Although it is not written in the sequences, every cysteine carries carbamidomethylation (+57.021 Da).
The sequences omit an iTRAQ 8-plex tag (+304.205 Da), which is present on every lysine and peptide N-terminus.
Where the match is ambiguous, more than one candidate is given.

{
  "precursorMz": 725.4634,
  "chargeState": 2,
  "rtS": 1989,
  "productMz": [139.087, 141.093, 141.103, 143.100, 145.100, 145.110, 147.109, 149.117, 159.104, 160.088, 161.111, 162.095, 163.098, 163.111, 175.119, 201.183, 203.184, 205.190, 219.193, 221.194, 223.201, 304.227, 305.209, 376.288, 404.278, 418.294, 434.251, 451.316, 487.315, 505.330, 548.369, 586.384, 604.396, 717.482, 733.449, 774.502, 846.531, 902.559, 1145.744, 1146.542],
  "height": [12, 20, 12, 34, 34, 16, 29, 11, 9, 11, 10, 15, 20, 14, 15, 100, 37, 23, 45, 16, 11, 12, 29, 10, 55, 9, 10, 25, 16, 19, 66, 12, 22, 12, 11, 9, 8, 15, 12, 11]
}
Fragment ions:
- a1, 376.288
- b1, 404.278
- y1, 451.316
- b2-H2O, 487.315
- b2, 505.330
- y2, 548.369
- b3-H2O, 586.384
- b3, 604.396
- b4, 717.482
- y4, 733.449
- b5, 774.502
- y5, 846.531
- b6, 902.559
Top candidate: VTVLGQPK
Confidence: 0.99
Formula: C52[13C]14H116N16[15N]2O17
Share of listed intensity explained: 33%
Backbone bonds with an ion: 7 of 7
Residues the ladder does not order: none

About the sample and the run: The specimen is from Homo sapiens. Conditions of this sample: material: uterosacral ligament connective tissue. Protease used: trypsin. What were the spectra measured on? Q Exactive.